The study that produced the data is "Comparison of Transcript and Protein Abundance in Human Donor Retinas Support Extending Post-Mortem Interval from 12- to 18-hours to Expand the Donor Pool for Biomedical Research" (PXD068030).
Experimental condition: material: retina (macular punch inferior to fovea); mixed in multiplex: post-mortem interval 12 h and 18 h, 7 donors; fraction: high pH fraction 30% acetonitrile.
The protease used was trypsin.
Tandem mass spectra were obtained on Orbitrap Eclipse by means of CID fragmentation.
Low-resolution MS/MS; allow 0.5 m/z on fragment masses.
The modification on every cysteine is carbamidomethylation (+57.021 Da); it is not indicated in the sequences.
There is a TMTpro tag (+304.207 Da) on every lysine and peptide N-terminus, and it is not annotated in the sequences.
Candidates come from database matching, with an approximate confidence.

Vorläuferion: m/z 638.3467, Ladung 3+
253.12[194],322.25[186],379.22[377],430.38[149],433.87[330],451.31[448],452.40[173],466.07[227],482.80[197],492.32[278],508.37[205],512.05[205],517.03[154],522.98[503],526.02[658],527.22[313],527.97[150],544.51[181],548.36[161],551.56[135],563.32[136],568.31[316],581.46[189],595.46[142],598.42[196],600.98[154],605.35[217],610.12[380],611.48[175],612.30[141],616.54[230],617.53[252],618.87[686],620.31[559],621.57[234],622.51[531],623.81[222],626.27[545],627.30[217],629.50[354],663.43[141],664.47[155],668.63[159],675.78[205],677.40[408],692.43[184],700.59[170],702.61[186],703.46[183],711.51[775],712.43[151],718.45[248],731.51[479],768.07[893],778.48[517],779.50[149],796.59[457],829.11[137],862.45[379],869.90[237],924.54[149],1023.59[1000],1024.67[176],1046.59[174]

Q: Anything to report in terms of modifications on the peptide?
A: No modification to report.

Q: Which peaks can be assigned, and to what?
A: 322.25 -> y2, 379.22 -> y3, 492.32 -> y4, 563.32 -> y5, 620.31 -> y6, 677.40 -> y7, 778.48 -> y8, 598.42 -> y12^2+, 605.35 -> b3, 718.45 -> b4, 862.45 -> b6, 568.31 -> b8^2+, 618.87 -> b9^2+, 675.78 -> b11^2+, 711.51 -> b12^2+, 768.07 -> b13^2+, 796.59 -> b14^2+, 869.90 -> b15^2+, 702.61 -> b12-H2O^2+, 779.50 -> y8 iso1

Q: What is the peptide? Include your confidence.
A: NSVISGCITGGAIGFR
Probability correct: 0.99

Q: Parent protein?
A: Mitochondrial import inner membrane translocase subunit Tim22 (TIMM22, Q9Y584), residues 154 to 169.

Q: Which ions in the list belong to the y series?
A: y2, y3, y4, y5, y6, y7, y8 and y12.

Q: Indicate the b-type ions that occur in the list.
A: b3, b4, b6, b8, b9, b11, b12, b13, b14 and b15.

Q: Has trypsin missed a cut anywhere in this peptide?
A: No missed sites.